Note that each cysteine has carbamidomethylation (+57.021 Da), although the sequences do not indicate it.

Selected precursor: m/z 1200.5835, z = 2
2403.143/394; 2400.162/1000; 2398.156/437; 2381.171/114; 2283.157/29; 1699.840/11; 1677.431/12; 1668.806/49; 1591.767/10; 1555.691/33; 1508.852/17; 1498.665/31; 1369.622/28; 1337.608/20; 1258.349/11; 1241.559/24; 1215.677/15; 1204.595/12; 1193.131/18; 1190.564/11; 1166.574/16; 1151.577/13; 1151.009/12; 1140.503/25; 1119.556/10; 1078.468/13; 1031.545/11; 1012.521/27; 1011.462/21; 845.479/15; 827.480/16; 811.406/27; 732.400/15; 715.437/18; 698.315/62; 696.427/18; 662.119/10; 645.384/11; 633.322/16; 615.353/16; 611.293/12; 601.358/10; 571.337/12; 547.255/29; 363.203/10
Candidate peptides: {"MTVSTLVLGEGATEAEISM(+15.99)TSTR": "probable, 90%"}
Mods: oxidation on M19
Chemical formula: C98H170N26O39S2
Monoisotopic mass: 2399.1560 Da
Matched intensity: 51%
Bonds covered: 12 of 22
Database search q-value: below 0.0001
Organism: Homo sapiens
Order not shown by the fragments: M1-L6, G11-A12, A15-E16, M19-T20, S21-R23
Interpreted peaks:
mz,ion
2400.162,precursor
698.315,y6
1668.806,y16
1555.691,y15
1498.665,y14
1369.622,y13
811.406,y7
1140.503,y10
1241.559,y11
1011.462,y9
827.480,b8-H2O
633.322,b6
845.479,b8
732.400,b7
611.293,y5
1031.545,b10
363.203,y3

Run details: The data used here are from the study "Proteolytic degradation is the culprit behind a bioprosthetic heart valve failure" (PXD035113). The biological source of the sample is Homo sapiens. Proteolysis was carried out with trypsin. The instrument was maXis.